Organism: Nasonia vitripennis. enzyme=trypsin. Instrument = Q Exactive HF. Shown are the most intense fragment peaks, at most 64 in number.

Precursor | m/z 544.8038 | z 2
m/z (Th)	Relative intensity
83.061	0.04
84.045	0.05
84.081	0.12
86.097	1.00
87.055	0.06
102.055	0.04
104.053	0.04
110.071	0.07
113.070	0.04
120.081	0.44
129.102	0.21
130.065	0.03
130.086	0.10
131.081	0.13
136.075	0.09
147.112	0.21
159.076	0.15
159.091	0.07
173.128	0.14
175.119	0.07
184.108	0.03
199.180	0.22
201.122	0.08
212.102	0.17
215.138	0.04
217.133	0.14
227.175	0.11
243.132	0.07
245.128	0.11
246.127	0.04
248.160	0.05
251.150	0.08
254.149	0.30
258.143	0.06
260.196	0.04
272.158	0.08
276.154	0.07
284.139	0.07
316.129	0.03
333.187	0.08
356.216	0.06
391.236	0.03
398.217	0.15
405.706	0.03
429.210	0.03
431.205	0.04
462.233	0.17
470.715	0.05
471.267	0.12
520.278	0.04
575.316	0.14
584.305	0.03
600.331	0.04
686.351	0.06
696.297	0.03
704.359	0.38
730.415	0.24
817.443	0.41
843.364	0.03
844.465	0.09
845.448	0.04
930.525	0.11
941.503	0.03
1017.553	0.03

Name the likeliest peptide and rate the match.
ASLLELWEK
Match confidence: 0.99

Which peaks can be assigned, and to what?
84.05 -> E-H2O immonium; 84.08 -> K-NH3 immonium; 86.10 -> L/I immonium; 102.06 -> E immonium; 129.10 -> y1-H2O; 130.09 -> y1-NH3; 131.08 -> a2; 147.11 -> y1; 159.08 -> b2; 159.09 -> W immonium; 173.13 -> int(SL-CO); 199.18 -> int(LL-CO); 201.12 -> int(SL); 215.14 -> int(LE-CO); 227.18 -> int(LL); 243.13 -> int(LE); 254.15 -> b3-H2O; 258.14 -> y2-H2O; 272.16 -> b3; 276.15 -> y2; 316.13 -> int(WE); 356.22 -> int(LLE); 429.21 -> int(ELW); 462.23 -> y3; 575.32 -> y4; 686.35 -> y5-H2O; 704.36 -> y5; 817.44 -> y6; 930.53 -> y7; 1017.55 -> y8
Likely interfering peptide: FPNPLEMIK [z=2] - 245.13 -> b2; 260.20 -> y2; 391.24 -> y3; 520.28 -> y4; 730.42 -> y6; 941.50 -> y8